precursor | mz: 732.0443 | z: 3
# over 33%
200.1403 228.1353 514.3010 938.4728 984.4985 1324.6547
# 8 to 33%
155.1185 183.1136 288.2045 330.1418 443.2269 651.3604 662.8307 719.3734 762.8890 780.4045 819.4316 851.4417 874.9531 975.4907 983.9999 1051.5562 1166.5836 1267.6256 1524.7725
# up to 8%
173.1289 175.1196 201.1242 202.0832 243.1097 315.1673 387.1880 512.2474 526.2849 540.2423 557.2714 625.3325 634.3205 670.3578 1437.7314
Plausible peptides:
* NISNQLSIGTDISAQ[Deamidated]HPELR (very high, 99%)
Modified residues: deamidation on Q15 | Molecular formula: C92H152N28O34 | Intensity explained: 97% | Organism: Homo sapiens | Measured neutral mass: 2193.111 Da | Order not shown by the fragments: N1-I2, N4-Q5, P17-E18
Fragment assignments: a2 (200.1403); y4 (514.3010); y8 (938.4728); b2 (228.1353); y18++ isotope (984.4985); y12 (1324.6547); y14++ (762.8890); y12++ (662.8307); y18++ (983.9999); y5 (651.3604); y15++ (819.4316); internal SNQ (330.1418); y14 (1524.7725); y13++ (719.3734); y7 (851.4417); y9 (1051.5562); y2 (288.2045); y6 (780.4045); internal IS-H2O (183.1136); y10 (1166.5836); y18-NH3++ (975.4907); internal ISNQ (443.2269); y16-NH3++ (874.9531); y11 (1267.6256); y13 (1437.7314); b5 (557.2714); internal NQ (243.1097); b3 (315.1673); y11++ (634.3205); b5-NH3 (540.2423); internal SN (202.0832); internal IS-CO (173.1289); y1 (175.1196); internal IS (201.1242); y9++ (526.2849); b6 (670.3578); internal IGTD (387.1880)

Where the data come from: Sample species: Homo sapiens. Protease: trypsin. Fragmentation technique: HCD.